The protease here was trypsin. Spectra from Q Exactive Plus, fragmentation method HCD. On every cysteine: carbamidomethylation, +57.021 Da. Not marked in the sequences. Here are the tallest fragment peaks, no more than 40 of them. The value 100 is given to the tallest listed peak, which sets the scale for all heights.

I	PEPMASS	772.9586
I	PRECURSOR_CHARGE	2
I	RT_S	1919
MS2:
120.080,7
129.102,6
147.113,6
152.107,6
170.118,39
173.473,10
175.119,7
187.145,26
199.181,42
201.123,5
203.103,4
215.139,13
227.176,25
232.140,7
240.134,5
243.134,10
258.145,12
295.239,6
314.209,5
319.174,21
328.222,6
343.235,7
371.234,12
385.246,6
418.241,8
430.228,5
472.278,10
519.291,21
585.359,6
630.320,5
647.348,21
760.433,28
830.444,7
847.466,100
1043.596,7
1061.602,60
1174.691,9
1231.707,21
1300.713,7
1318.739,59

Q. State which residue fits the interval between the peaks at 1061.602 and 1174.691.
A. Observed 113.089, residue mass 113.084, matched to leucine or isoleucine (L/I).

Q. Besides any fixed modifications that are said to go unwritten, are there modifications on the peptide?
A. Yes. Modification list: hydroxyisobutyrylation on K6.

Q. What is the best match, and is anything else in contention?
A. ILSGLK(+86.04)SLQTVSGR
Conf.: 0.90

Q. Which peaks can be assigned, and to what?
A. 847.466 (y8); 1061.602 (y9); 1318.739 (y12); 199.181 (a2); 760.433 (y7); 227.176 (b2); 1231.707 (y11); 647.348 (y6); 519.291 (y5); 319.174 (y3); 371.234 (b4); 258.145 (int. LSG); 472.278 (int. SGLK(+86.04)); 1174.691 (y10); 418.241 (y4); 343.235 (a4); 1300.713 (y12-H2O); 232.140 (y2); 830.444 (y8-NH3); 1043.596 (y9-H2O); 175.119 (y1); 385.246 (int. GLK(+86.04)); 328.222 (int. LK(+86.04)); 240.134 (int. LSG-H2O); 201.123 (int. LS); 630.320 (y6-NH3); 314.209 (b3)

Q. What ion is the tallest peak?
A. That's y8 at m/z 847.466, in other words the last 8 residues (SLQTVSGR), charge 1+.

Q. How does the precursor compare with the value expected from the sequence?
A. The calculated m/z equals 772.9540; accordingly, the error equals +6.0 ppm.